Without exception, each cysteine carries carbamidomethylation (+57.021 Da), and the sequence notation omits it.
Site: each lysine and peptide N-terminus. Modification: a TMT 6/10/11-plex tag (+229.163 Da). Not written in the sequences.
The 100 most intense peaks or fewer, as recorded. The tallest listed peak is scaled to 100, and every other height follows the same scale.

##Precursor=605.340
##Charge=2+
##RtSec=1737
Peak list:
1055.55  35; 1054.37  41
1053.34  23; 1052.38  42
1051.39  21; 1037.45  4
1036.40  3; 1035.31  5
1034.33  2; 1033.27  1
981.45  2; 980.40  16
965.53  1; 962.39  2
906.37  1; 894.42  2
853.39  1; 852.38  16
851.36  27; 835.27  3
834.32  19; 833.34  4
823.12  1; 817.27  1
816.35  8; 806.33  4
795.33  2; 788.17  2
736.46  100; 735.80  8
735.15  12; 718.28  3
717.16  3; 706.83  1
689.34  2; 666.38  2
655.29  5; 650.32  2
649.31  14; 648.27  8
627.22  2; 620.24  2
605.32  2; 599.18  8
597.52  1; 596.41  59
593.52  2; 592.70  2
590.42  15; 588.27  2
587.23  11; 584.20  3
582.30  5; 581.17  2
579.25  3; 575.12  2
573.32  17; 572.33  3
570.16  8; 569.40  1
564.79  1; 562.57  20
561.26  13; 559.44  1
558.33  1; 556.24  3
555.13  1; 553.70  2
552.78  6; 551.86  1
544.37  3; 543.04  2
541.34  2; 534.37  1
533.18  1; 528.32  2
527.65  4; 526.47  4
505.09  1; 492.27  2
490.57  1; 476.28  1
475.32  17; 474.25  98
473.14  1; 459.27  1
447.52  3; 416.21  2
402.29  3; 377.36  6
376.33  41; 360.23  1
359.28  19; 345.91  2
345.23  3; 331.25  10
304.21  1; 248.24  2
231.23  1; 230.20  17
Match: EDSSSVK - 99%
Mods: only the fixed ones
Cleavages seen: 6 of 6
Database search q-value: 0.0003
Neutral mass: 1208.665 Da
Residues whose order the peaks leave open: none
Ions assigned: a1 = 331.25 | b1 = 359.28 | b1 13C = 360.23 | y1 = 376.33 | y1 13C = 377.36 | b2 = 474.25 | b3 = 561.26 | y3 = 562.57 | precursor-H2O++ = 596.41 | b4 = 648.27 | y4 = 649.31 | y4 13C = 650.32 | b5 = 735.15 | y5 = 736.46 | b6-H2O = 816.35 | b6-H2O 13C = 817.27 | b6 = 834.32 | b6 13C = 835.27 | y6 = 851.36 | y6 13C = 852.38

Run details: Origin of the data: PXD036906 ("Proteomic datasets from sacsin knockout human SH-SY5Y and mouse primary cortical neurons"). The sample was prepared from Mus musculus. The protease here was trypsin. MS2 fragmentation method: CID. MS2 resolution: low (0.5 m/z tolerance).